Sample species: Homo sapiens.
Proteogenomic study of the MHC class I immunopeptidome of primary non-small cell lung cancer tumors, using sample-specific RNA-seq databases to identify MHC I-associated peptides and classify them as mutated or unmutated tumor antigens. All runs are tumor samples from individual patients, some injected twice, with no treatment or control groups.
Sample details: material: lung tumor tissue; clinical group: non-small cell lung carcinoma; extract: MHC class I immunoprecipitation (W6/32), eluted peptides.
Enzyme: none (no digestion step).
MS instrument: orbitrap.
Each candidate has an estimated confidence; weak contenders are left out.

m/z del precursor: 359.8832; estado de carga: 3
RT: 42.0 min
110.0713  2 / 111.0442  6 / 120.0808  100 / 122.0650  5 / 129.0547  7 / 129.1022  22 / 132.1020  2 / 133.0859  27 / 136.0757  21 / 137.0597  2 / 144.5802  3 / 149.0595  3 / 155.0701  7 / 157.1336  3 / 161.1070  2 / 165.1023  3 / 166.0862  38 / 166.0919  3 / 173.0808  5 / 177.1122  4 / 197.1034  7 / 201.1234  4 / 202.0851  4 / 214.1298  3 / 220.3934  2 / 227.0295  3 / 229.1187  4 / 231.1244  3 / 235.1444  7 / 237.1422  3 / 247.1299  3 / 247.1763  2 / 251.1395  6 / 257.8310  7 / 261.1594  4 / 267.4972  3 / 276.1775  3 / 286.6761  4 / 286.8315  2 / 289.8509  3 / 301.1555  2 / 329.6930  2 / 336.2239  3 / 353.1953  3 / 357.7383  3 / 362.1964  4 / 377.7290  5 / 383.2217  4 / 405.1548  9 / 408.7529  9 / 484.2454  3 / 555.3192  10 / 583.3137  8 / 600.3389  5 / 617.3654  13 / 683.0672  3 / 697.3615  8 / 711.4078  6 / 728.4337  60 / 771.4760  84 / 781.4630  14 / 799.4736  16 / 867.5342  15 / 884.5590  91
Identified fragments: y1 +F 166.0862, b2 +GR 214.1298, b4(2+) +MR 251.1395, b5 +V 600.3389, b6 +K 728.4337, b7 +A 799.4736, y2-H2O 261.1594, b2-NH3 197.1034, b4-NH3 484.2454, b5-NH3 583.3137, b6-NH3 711.4078, b7-H2O 781.4630, a7 771.4760, immonium F 120.0808
Candidate sequences: {"GRMRVKAIF": "99%"}
Modifications: none; Molecular formula: C48H84N16O10S; Error: +0.1 ppm; Cleavages seen: 6 of 8; Protein match: BAR/IMD domain-containing adapter protein 2 (BAIAP2, Q9UQB8); Protein positions: 375-383; Precursor neutral mass: 1076.628 Da; Order not shown by the fragments: G1-R2, M3-R4